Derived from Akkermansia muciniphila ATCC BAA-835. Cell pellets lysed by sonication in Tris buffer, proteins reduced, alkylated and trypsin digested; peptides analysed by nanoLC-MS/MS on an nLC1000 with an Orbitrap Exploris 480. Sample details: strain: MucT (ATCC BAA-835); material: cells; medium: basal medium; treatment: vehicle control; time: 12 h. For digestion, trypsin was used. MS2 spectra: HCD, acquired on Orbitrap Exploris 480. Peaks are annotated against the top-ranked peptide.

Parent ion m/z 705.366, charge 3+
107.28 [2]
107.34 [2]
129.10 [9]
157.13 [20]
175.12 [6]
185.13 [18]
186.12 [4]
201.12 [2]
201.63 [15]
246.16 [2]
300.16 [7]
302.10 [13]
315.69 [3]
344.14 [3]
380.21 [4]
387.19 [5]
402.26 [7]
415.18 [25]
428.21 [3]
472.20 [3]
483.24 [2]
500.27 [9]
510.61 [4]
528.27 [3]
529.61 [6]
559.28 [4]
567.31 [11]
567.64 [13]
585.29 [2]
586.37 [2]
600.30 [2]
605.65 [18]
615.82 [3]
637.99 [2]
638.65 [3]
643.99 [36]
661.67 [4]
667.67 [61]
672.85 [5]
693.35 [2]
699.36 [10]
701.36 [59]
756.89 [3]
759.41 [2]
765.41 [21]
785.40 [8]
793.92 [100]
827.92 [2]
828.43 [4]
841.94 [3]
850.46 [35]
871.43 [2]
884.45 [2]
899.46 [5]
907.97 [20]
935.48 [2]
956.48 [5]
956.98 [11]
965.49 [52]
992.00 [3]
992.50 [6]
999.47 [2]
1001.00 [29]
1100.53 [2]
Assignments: 793.92 [y14++]; 667.67 [y18+++]; 701.36 [y12++]; 965.49 [y17++]; 643.99 [y17+++]; 850.46 [y15++]; 1001.00 [y18++]; 415.18 [b4]; 765.41 [y13++]; 157.13 [a2]; 907.97 [y16++]; 185.13 [b2]; 605.65 [y16+++]; 201.63 [y3++]; 302.10 [internal ADD]; 956.98 [y17-NH3++]; 699.36 [parent-H2O+++]; 500.27 [a5]; 785.40 [y14-NH3++]; 300.16 [b3]; 402.26 [y3]; 175.12 [y1]; 992.50 [y18-NH3++]; 956.48 [y17-H2O++]; 672.85 [y11++]; 387.19 [a4]; 899.46 [y16-NH3++]; 186.12 [internal GK]; 559.28 [y9++]; 380.21 [y6++]; 992.00 [y18-H2O++]; 615.82 [y10++]; 344.14 [internal DDL]; 528.27 [b5]; 315.69 [y5++]; 841.94 [y15-NH3++]; 756.89 [y13-NH3++]; 871.43 [y7-NH3]; 585.29 [b6]; 759.41 [y6]; 1100.53 [y9-NH3]; 246.16 [y2]; 884.45 [b9]
Interpretation: IADDLGKGNITQEELDRAR (99%)
Mods: none | Formula: C87H148N28O33 | Theoretical neutral mass: 2113.0764 Da | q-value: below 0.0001 | Protein's organism: Akkermansia muciniphila | Observed mass: 2113.076 Da | Order not fixed by the main ion series: T11-E13, L15-D16